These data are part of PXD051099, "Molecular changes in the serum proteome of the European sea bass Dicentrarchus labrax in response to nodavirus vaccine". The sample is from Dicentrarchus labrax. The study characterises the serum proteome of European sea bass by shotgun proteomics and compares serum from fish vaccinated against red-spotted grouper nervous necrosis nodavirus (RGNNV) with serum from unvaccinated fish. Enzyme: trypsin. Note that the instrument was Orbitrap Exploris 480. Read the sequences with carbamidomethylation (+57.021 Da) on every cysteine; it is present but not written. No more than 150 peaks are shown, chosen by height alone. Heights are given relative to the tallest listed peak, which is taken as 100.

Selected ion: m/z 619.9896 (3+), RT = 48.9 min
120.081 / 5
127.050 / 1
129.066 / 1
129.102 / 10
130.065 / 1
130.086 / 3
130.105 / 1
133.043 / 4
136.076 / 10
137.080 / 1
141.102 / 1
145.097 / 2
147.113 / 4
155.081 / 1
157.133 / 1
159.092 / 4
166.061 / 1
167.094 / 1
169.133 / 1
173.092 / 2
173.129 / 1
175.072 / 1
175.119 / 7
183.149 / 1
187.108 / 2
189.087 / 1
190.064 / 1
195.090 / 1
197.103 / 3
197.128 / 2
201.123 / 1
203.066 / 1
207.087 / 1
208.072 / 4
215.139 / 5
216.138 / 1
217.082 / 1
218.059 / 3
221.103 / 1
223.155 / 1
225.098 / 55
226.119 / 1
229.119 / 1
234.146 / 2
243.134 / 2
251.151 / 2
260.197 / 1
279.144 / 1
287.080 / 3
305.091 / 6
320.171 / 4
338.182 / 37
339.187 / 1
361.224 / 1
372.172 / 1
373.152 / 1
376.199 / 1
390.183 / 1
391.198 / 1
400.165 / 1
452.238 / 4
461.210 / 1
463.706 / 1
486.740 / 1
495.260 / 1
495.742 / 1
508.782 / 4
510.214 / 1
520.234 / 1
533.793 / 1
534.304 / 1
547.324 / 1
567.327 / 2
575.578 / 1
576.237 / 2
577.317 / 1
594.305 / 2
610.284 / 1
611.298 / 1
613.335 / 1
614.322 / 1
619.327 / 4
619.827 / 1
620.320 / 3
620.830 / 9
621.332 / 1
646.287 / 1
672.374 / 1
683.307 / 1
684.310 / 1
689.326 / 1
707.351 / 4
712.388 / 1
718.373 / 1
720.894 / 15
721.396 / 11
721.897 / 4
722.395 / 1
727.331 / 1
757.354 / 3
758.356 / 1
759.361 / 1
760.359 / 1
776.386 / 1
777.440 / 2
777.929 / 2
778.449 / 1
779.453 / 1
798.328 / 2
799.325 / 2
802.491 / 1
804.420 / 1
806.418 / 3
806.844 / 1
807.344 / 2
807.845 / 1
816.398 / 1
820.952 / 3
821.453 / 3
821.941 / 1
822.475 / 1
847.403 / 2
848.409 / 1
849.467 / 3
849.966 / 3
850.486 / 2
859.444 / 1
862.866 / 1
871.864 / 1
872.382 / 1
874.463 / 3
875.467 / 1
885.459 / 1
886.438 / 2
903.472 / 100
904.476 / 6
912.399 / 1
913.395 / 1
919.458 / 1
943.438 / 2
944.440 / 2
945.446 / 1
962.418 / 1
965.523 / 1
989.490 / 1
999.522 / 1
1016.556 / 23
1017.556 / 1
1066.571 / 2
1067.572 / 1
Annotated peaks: {"175.119": "y1+", "391.198": "y3+", "520.234": "y4+", "718.373": "y6+", "874.463": "y8+", "989.490": "y9+", "672.374": "y12++", "720.894": "y13++", "777.440": "y14++", "820.952": "y15++", "849.467": "y16++", "218.059": "b2+", "305.091": "b3+", "486.740": "y9-NH3++", "287.080": "b3-H2O+", "400.165": "b4-H2O+", "133.043": "a1+", "190.064": "a2+", "721.396": "y13++ iso1", "721.897": "y13++ iso2", "722.395": "y13++ iso3", "821.453": "y15++ iso1", "849.966": "y16++ iso1", "875.467": "y8+ iso1"}
Assignment: CGSLPVVRDGVVVETDR
Match probability: 0.90
Competing matches: nothing close
Elemental formula: C77H132N24O27S; Share of listed intensity explained: 16%; Cleavages seen: 11 of 16; Protein: Sushi domain-containing protein (LOC127362481, A0A8P4GD71); Taxon: Dicentrarchus labrax; Measured neutral mass: 1856.947 Da; Residues whose order the peaks leave open: V6-R8, G10-V11, T15-D16
Apparently also in the isolation window: LECKDEHWFDNFSK, charge 3, m/z 618.94; its peaks: y1+ 147.113, y2+ 234.146, b2+ 243.134, y4+ 495.260, y5+ 610.284, b5+ 646.287, y6+ 757.354, y7+ 943.438